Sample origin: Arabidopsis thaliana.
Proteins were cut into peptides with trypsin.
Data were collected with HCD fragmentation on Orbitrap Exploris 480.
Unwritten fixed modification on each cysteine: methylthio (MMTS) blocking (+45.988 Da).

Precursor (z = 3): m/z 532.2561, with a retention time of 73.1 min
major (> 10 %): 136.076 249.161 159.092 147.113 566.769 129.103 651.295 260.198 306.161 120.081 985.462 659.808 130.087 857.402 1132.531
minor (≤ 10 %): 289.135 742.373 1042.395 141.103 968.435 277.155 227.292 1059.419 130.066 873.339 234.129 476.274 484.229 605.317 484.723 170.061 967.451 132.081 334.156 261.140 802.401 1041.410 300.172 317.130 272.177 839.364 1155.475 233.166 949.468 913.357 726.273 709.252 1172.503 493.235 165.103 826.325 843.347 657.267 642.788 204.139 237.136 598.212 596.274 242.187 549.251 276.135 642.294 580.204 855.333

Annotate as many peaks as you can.
| m/z | ion |
|---|---|
| 147.11 | y(1) |
| 260.20 | y(2) |
| 476.27 | y(4) |
| 605.32 | y(5) |
| 742.37 | y(6) |
| 857.40 | y(7) |
| 985.46 | y(8) |
| 493.24 | y(8)++ |
| 1132.53 | y(9) |
| 566.77 | y(9)++ |
| 659.81 | y(10)++ |
| 277.16 | b(2) |
| 129.10 | y(1)-H2O |
| 130.09 | y(1)-NH3 |
| 242.19 | y(2)-H2O |
| 967.45 | y(8)-H2O |
| 968.44 | y(8)-NH3 |
| 484.23 | y(8)-H2O++ |
| 484.72 | y(8)-NH3++ |
| 651.30 | y(10)-NH3++ |
| 249.16 | a(2) |
| 272.18 | int IW-CO |
| 276.14 | int FQ |
| 300.17 | int IW |
| 306.16 | int WF-CO |
| 334.16 | int WF |
| 120.08 | immonium F |
| 136.08 | immonium Y |
| 159.09 | immonium W |

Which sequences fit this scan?
  YIWFQDHESELK 0.99

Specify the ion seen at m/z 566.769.
The peak at m/z 566.769 is y(9)++: the last 9 residues (FQDHESELK), charge 2+.

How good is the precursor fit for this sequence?
The m/z should be 532.2561 in theory, so the error is +0.1 ppm.